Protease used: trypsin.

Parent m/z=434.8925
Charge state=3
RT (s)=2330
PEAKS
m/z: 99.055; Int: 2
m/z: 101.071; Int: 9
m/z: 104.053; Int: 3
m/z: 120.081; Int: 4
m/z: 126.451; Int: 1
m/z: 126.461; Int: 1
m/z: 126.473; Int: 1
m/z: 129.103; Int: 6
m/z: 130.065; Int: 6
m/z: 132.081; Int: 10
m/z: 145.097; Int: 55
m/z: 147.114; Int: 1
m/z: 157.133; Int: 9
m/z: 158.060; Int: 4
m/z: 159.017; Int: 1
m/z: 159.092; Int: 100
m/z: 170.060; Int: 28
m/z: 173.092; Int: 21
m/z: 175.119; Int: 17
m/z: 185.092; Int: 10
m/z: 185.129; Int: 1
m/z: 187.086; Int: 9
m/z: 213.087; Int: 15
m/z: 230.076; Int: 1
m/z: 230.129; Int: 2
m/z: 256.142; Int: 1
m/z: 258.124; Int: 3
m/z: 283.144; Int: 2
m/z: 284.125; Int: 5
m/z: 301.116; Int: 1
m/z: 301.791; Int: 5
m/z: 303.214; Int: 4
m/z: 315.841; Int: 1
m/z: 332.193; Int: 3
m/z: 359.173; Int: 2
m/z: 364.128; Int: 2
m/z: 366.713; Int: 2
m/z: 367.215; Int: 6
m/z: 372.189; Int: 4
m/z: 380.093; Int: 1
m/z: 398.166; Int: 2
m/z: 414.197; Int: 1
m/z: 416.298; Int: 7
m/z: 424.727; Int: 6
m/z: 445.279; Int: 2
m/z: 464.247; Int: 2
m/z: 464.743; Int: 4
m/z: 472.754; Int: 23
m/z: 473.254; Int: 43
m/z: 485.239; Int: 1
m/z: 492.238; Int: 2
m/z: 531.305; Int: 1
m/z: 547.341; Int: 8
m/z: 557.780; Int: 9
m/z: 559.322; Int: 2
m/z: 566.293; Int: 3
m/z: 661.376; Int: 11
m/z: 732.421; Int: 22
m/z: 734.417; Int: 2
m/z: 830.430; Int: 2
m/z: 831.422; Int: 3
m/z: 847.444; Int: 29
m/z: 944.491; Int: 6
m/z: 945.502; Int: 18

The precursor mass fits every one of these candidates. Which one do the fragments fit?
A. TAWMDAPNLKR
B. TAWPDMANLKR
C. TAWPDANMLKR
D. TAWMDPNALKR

C, that is, TAWPDANMLKR. Tally of matched b and y ions: 7 for A, 10 for B, 12 for C and 7 for D.

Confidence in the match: 99%
Peak labels: imm(W) (159.092); a2 (145.097); y7 (847.444); y8++ (472.754); y6 (732.421); b2 (173.092); y1 (175.119); PD internal (213.087); y5 (661.376); PD-CO internal (185.092); y4 (547.341); y3 (416.298); y8 (944.491); PDA internal (284.125); y2 (303.214); imm(M) (104.053); AW internal (258.124); b3 (359.173); AW-CO internal (230.129); y6++ (366.713); PDAN internal (398.166); DAN internal (301.116)